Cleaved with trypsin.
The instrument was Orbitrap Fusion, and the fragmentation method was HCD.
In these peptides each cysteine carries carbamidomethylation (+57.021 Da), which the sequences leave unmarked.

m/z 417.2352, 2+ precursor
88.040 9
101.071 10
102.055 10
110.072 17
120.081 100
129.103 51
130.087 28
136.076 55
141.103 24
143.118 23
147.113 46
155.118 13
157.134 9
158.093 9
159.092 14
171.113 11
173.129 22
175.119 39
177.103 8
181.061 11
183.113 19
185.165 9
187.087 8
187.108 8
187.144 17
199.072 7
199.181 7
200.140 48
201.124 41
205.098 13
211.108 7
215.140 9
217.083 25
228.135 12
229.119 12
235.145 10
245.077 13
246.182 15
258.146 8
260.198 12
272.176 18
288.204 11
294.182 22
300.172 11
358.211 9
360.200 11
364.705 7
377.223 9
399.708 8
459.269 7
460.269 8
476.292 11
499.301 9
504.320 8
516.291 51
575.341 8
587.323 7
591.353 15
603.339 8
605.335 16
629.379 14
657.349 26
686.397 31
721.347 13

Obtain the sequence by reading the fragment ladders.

The precursor appears at m/z 417.2352 with charge 2+; its neutral mass is 832.456 Da.

y ions, from the C-terminus, starting at water plus a proton (19.018):
y1 175.119: +156.101 = R
y3 360.200: +185.081 = possibly A + N, or G + Q (order not shown)
y4 459.269: +99.069 = V
y5 516.291: +57.022 = G
y6 629.379: +113.088 = L/I
y7 686.397: +57.018 = G
Subtracting the last y ion from MH+: 147.07 = F

What the steps support is FGLGV<185.081>R; they leave the rest open. L stands for leucine or isoleucine, which have the same mass.

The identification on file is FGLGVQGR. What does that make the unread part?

QG weighs 185.080, for the gap of 185.081.
Peptide mass: 832.456 Da (calculated).

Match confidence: confident
Ions assigned:
- imm. F, 120.08
- y5, 516.29
- y1, 175.12
- y7, 686.40
- y6, 629.38
- b2, 205.10
- GLG internal, 228.14
- y3, 360.20
- b3-H2O, 300.17
- imm. Q, 101.07
- y1-NH3, 158.09
- a2, 177.10
- b2-H2O, 187.09
- y4, 459.27